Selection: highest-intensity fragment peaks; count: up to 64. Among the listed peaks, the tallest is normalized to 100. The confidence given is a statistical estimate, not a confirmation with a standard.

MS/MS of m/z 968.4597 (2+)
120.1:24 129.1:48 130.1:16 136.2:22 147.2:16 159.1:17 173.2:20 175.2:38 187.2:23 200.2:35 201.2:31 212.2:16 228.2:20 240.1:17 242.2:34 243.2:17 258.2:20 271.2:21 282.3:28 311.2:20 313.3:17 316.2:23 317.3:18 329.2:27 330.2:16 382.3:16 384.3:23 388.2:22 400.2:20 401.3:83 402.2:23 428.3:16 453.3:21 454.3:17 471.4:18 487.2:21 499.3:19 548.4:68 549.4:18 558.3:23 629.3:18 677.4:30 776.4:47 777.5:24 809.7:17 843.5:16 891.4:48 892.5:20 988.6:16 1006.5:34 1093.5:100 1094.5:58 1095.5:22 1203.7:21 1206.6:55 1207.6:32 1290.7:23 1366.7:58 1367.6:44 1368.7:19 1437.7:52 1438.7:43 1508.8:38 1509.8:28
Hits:
  VSIQAAC(cam)LSDDVEFPER - high
Elemental formula: C82H130N22O30S; Calculated mass: 1934.9044 Da; Matched intensity: 63%; Cleavages seen: 13 of 16; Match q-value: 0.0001; Source protein: Allantoate amidinohydrolase (A0A913YUL6); Protein positions: 104-120; Protein's organism: Exaiptasia diaphana; Neutral mass: 1934.905 Da; Order taken from the database: V1-S2, I3-Q4, P15-E16
Ions assigned: y1 (175.2) | y3 (401.3) | y4 (548.4) | y5 (677.4) | y6 (776.4) | y7 (891.4) | y8 (1006.5) | y9 (1093.5) | y10 (1206.6) | y11 (1366.7) | y12 (1437.7) | y13 (1508.8) | b2 (187.2) | b4 (428.3) | b5 (499.3) | b8 (843.5) | y3-NH3 (384.3) | y8-H2O (988.6) | b3-H2O (282.3) | a2 (159.1) | a4 (400.2) | a5 (471.4) | immonium F (120.1) | y3 13C (402.2) | y4 13C (549.4) | y6 13C (777.5) | y7 13C (892.5) | y9 13C (1094.5) | y10 13C (1207.6) | y11 13C (1367.6) | y12 13C (1438.7) | y13 13C (1509.8)

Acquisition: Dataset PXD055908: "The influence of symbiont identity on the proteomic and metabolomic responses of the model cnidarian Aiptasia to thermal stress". The material is from Exaiptasia diaphana. Conditions of this sample: material: host tissue fraction (symbionts removed). Peptides were produced with trypsin as the protease. Precursors were fragmented using HCD; instrument: Orbitrap Fusion Lumos. MS2 resolution: low (0.5 m/z tolerance).